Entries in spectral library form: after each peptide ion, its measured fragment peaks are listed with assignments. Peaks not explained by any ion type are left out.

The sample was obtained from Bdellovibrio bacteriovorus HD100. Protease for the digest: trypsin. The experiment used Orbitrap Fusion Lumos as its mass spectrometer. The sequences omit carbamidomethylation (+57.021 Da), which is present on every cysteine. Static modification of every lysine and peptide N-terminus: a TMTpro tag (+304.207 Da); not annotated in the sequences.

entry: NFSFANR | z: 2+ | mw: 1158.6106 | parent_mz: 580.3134
ion 272.1349: 0.372 y2-NH3
ion 289.1618: 0.095 y2
ion 305.2138: 0.175 cleaved tag
ion 343.1725: 0.141 y3-NH3
ion 360.1989: 0.156 y3
ion 391.2610: 0.094 a1
ion 419.2568: 0.432 b1
ion 490.2412: 0.151 y4-NH3
ion 507.2674: 0.176 y4
ion 538.3319: 0.150 a2
ion 566.3254: 0.470 b2
ion 571.3086: 0.185 precursor-H2O^2
ion 571.8002: 0.300 precursor-NH3^2
ion 594.2997: 0.218 y5
ion 625.3634: 0.148 a3
ion 635.3475: 0.332 b3-H2O
ion 653.3583: 1.000 b3
ion 724.3403: 0.092 y6-NH3
ion 741.3666: 0.296 y6
ion 772.4340: 0.203 a4
ion 782.4158: 0.157 b4-H2O
ion 800.4246: 0.469 b4
ion 843.4710: 0.101 a5
ion 871.4615: 0.377 b5
ion 985.5020: 0.262 b6
Certainty: 0.99

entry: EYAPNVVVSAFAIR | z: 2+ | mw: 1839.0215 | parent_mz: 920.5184
ion 305.2150: 0.248 cleaved tag
ion 311.1715: 0.073 int. PNV
ion 359.2381: 0.084 y3
ion 406.2615: 0.177 a1
ion 410.2385: 0.121 int. PNVV
ion 434.2565: 0.720 b1
ion 569.3247: 0.131 a2
ion 597.3214: 0.633 b2
ion 640.3633: 0.147 a3
ion 664.3782: 0.095 y6
ion 668.3568: 0.788 b3
ion 763.4474: 0.080 y7
ion 862.5165: 0.194 y8
ion 879.4543: 0.161 b5
ion 911.5146: 0.155 precursor-H2O^2
ion 961.5823: 0.088 y9
ion 978.5209: 0.180 b6
ion 1077.5918: 0.124 b7
ion 1172.6768: 1.000 y11
ion 1176.6614: 0.094 b8
ion 1243.7145: 0.406 y12
ion 1406.7756: 0.688 y13
ion 1535.8231: 0.106 b12-NH3
Certainty: 0.99

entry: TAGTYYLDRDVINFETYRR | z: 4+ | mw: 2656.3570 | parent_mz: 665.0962
ion 136.0752: 1.000 Y immonium
ion 175.1183: 0.975 y1
ion 298.1686: 0.435 y4^2
ion 305.2125: 0.206 cleaved tag
ion 362.6871: 0.108 y5^2
ion 406.2605: 0.165 b1
ion 436.2217: 0.111 y6^2
ion 477.2545: 0.107 y3-NH3
ion 477.2957: 0.226 b2
ion 490.2577: 0.508 y11^3
ion 490.5931: 0.562 y11^3 isotope
ion 493.2417: 0.144 y7^2
ion 534.3221: 0.540 b3
ion 578.3002: 0.318 y4-NH3
ion 595.3258: 0.282 y4
ion 599.3202: 0.754 y9^2
ion 635.3668: 0.768 b4
ion 660.8401: 0.621 precursor-NH3^4
ion 661.0892: 0.489 precursor-NH3^4 isotope
ion 726.3727: 0.350 y11-NH3^2
ion 730.8689: 0.890 b10^2
ion 734.8807: 0.289 y11^2
ion 780.4020: 0.649 b11^2
ion 783.8842: 0.601 y12-NH3^2
ion 798.4287: 0.540 b5
ion 893.9668: 0.501 b13^2
ion 921.9585: 0.577 y14-NH3^2
ion 968.4576: 0.302 y7-NH3
ion 1003.4878: 0.293 y15-NH3^2
ion 1082.5365: 0.416 b16^2
ion 1091.0319: 0.320 y17^2
ion 1118.0471: 0.353 y18-NH3^2
ion 1126.5527: 0.351 y18^2
ion 1127.0571: 0.586 y18^2 isotope
Certainty: 0.99

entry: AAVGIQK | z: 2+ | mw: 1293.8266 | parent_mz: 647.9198
ion 305.2140: 0.287 cleaved tag
ion 348.2564: 0.196 a1
ion 376.2511: 0.699 b1
ion 419.2945: 0.126 a2
ion 447.2884: 0.958 b2
ion 451.3202: 0.666 y1
ion 518.3626: 0.157 a3
ion 546.3567: 0.793 b3
ion 561.3672: 0.071 y2-H2O
ion 562.3539: 0.149 y2-NH3
ion 579.3784: 0.604 y2
ion 603.3778: 0.630 b4
ion 639.4078: 0.058 precursor-NH3^2
ion 688.4700: 0.201 a5
ion 692.4633: 0.181 y3
ion 716.4625: 0.595 b5
ion 749.4832: 1.000 y4
ion 844.5195: 0.427 b6
ion 848.5502: 0.396 y5
ion 919.5889: 0.501 y6
Certainty: 0.99